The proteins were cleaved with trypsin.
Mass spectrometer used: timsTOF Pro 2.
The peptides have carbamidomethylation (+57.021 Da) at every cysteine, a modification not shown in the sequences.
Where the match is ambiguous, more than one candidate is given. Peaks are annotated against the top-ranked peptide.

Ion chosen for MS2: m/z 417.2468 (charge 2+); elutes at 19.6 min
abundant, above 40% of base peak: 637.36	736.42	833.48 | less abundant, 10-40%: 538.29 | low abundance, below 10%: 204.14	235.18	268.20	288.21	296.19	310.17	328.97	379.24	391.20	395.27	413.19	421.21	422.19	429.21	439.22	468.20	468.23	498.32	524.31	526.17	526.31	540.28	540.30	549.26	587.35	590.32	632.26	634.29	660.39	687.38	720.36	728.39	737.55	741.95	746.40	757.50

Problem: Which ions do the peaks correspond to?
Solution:
310.17 y2 +YK
439.22 y3 +E
538.29 y4 +V
637.36 y5 +V
736.42 y6 +V
296.19 b3 +PVV
395.27 b4 +V
524.31 b5 +E
687.38 b6 +Y
421.21 y3-H2O
422.19 y3-NH3
268.20 a3

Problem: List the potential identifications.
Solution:
#1 PVVVEYK, good, 90%

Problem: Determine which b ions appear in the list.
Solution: b3, b4, b5 and b6.

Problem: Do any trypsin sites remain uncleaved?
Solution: No, none.

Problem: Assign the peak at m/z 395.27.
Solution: mz=395.27; ion=b4; description=the first 4 residues (PVVV), charge 1+

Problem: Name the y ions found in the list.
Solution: y2, y3, y4, y5 and y6.